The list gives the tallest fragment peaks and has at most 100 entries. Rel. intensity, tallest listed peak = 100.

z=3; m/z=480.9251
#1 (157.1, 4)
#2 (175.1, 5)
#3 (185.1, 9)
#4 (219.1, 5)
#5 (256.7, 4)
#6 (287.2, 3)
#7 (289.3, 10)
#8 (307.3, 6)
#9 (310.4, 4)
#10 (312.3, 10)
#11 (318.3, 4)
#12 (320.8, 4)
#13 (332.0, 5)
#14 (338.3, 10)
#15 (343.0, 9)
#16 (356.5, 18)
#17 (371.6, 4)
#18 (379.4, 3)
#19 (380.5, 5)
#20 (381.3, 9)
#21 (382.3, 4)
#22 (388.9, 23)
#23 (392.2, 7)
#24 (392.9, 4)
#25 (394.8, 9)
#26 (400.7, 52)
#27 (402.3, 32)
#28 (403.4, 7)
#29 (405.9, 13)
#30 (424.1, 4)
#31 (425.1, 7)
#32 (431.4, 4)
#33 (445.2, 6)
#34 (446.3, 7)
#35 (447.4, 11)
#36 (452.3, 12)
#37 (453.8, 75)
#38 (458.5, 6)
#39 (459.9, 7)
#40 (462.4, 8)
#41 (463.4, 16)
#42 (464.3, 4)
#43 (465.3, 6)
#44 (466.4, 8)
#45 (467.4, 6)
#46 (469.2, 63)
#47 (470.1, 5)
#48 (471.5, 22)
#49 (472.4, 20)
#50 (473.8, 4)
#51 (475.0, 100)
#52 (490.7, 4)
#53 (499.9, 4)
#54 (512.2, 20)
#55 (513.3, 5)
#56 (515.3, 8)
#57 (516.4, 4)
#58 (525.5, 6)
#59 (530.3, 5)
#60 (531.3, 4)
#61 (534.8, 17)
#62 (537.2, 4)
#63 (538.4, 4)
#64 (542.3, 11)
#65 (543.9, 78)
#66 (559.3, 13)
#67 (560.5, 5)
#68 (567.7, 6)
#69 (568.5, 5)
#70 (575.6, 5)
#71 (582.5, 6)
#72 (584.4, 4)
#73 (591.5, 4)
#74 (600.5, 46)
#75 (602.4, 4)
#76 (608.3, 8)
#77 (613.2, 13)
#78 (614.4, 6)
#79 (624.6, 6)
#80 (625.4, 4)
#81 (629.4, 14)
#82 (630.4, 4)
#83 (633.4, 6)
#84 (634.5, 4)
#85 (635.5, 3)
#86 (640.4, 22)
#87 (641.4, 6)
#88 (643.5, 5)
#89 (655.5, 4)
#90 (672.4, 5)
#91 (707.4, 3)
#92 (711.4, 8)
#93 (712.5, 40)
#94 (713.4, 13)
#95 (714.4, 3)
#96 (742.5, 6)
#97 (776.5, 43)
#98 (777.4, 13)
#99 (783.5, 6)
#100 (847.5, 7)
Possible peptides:
1. QLLEM(+15.99)VAQSLHR (99%)
Formula: C61H105N19O19S; Monoisotopic mass: 1439.7555 Da; Precursor error: -1.4 ppm; Share of listed intensity explained: 35%; Cleavages seen: 8 of 11; Neutral mass: 1439.753 Da; Residues whose order the peaks leave open: Q1-L2, E4-M5, S9-L10
Identified fragments: 175.1 is y1; 312.3 is y2; 338.3 is b3-NH3; 356.5 is y6²⁺; 400.7 is y10³⁺; 405.9 is y7²⁺; 475.0 is parent-H2O³⁺; 512.2 is y4; 513.3 is y4 isotope; 534.8 is y9-H2O²⁺; 543.9 is y9²⁺; 600.5 is y10²⁺; 613.2 is b5-H2O; 640.4 is y5; 641.4 is y5 isotope; 711.4 is y6

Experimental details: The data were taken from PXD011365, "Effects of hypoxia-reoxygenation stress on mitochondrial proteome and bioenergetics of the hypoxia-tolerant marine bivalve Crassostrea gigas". Biological source: Magallana gigas. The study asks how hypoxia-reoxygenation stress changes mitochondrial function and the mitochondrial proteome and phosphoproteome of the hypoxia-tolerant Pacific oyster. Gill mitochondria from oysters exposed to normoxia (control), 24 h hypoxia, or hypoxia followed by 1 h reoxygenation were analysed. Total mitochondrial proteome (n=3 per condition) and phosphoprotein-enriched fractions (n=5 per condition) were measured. Experimental condition: material: gill mitochondria; extract: phosphoprotein-enriched mitochondrial proteins. Digestion of the proteins employed trypsin. Expect fragment mass errors of up to 0.5 m/z.